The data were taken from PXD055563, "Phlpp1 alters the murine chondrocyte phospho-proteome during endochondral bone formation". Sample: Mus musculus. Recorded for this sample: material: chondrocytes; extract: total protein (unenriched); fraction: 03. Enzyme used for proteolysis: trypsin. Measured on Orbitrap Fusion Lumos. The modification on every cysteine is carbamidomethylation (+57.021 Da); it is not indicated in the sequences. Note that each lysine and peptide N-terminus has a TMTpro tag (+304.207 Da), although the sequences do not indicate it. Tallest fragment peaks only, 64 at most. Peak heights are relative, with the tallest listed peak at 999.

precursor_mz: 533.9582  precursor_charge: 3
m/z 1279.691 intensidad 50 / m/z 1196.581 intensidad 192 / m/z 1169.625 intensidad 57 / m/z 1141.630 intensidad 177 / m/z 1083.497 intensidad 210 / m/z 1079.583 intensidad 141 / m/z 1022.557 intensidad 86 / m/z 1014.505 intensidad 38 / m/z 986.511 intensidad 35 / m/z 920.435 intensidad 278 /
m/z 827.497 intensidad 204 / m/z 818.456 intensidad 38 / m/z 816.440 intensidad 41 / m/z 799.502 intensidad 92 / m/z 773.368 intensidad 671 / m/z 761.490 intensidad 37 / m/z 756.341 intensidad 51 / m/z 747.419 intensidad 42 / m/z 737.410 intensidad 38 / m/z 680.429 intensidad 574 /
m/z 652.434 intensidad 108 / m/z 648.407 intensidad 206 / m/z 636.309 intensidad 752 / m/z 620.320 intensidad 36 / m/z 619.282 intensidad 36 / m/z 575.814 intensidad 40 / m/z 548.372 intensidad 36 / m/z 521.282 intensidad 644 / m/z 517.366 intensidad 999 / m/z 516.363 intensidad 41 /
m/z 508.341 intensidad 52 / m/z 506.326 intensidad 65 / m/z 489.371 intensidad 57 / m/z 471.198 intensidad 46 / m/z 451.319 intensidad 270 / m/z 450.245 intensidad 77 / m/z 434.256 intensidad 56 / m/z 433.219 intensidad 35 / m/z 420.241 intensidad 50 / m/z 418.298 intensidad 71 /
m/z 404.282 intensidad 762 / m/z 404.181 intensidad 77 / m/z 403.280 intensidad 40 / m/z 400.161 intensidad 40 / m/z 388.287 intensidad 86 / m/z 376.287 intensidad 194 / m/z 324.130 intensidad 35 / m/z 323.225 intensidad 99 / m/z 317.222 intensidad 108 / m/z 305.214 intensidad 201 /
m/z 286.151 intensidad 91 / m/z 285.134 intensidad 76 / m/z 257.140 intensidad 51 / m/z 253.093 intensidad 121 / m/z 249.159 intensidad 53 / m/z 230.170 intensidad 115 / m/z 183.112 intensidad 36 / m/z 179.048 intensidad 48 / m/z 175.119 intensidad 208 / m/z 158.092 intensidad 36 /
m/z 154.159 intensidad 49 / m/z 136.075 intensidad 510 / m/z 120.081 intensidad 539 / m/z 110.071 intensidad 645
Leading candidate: VIYFHDAFQR, almost certain, 99%
Mods: only the fixed ones
Calculated mass: 1598.8530 Da
Bonds covered: 8 of 9
Precursor neutral mass: 1598.853 Da
Peak identities:
mz,ion
110.071,immonium H
120.081,immonium F
136.075,immonium Y
158.092,y1-NH3
175.119,y1
253.093,HD internal
257.140,FH-CO internal
285.134,FH internal
286.151,y2-NH3
305.214,tag ion
324.130,HDA internal
376.287,a1
400.161,FHD internal
404.282,b1
433.219,y3-NH3
450.245,y3
471.198,FHDA internal
489.371,a2
517.366,b2
521.282,y4
575.814,b7^2
619.282,y5-NH3
636.309,y5
652.434,a3
680.429,b3
756.341,y6-NH3
773.368,y6
799.502,a4
827.497,b4
920.435,y7
1079.583,b6
1083.497,y8
1196.581,y9